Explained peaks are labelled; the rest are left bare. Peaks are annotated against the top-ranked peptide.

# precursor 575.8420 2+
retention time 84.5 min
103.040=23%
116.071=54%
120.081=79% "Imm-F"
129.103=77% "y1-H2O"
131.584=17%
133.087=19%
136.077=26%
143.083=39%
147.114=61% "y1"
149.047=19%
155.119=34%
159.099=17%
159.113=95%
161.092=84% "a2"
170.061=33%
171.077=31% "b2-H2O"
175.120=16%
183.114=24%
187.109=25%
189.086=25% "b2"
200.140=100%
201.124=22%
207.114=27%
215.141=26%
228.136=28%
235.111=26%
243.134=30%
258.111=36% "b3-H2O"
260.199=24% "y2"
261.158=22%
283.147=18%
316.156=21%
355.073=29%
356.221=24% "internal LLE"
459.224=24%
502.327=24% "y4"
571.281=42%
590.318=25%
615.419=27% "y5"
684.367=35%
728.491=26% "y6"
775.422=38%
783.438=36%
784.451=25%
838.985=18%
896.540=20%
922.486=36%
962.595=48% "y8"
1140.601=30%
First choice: STSFLLEILK
Confidence: almost certain, 99%
Elemental formula: C54H91N11O16
Calculated mass: 1149.6645 Da
Mass error: +4.3 ppm
Share of listed intensity explained: 34%
Backbone bonds with an ion: 6 of 9
Protein match: Protein SOV1, mitochondrial (SOV1, Q04748)
Neutral mass: 1149.669 Da
Stretches of unproven order: S1-T2, S3-F4, E7-I8

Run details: This one is from Saccharomyces cerevisiae. The digesting enzyme was trypsin. Peptide fragmentation: HCD.